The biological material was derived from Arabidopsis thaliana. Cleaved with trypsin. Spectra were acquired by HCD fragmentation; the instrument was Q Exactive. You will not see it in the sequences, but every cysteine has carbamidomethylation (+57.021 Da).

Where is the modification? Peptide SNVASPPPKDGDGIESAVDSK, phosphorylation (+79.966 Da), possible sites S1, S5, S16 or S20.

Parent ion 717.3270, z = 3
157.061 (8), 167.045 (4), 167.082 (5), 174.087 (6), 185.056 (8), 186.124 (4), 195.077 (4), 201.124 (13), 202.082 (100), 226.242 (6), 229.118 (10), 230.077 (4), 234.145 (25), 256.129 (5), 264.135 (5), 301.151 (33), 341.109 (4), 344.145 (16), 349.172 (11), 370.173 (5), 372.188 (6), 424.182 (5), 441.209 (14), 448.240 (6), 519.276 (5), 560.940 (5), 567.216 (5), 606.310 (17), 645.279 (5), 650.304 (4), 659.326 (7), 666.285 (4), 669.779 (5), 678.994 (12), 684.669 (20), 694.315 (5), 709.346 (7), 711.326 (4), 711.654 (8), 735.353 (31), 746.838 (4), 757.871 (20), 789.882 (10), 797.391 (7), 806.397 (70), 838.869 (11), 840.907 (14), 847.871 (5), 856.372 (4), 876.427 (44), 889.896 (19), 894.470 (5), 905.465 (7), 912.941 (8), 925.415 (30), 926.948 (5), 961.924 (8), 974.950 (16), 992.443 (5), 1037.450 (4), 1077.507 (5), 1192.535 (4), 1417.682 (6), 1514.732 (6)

Localized to S5: SNVAS(+79.97)PPPKDGDGIESAVDSK. On the basis of b2 at 202.082, b3 at 301.151 and y18²⁺ at 925.415, the site that fits is S5, not S1. A modification at S5 accounts for y7 at 735.353, y15²⁺ at 757.871 and y16²⁺ at 806.397, whereas one at S16 does not. ion(s): y2 at 234.145, y7 at 735.353 and y16²⁺ at 806.397 | fits: S5 | does not fit: S20.

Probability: 0.99
Identified fragments: a2 at 174.09, b2-NH3 at 185.06, b2 at 202.08, int. GDG at 230.08, y2 at 234.15, b3 at 301.15, y3 at 349.17, b4 at 372.19, b5-H3PO4 at 441.21, y4 at 448.24, y5 at 519.28, y6 at 606.31, y19³⁺ at 650.30, b14-H3PO4²⁺ at 659.33, p-H3PO4³⁺ at 684.67, y14²⁺ at 709.35, p-H2O³⁺ at 711.33, p-NH3³⁺ at 711.65, y7 at 735.35, y15²⁺ at 757.87, y16-H2O²⁺ at 797.39, y16²⁺ at 806.40, y17-H3PO4²⁺ at 840.91, y18-H3PO4²⁺ at 876.43, y17²⁺ at 889.90, y9 at 905.47, y18²⁺ at 925.42, y19²⁺ at 974.95, y11 at 1077.51, y12 at 1192.54, y14 at 1417.68, y15 at 1514.73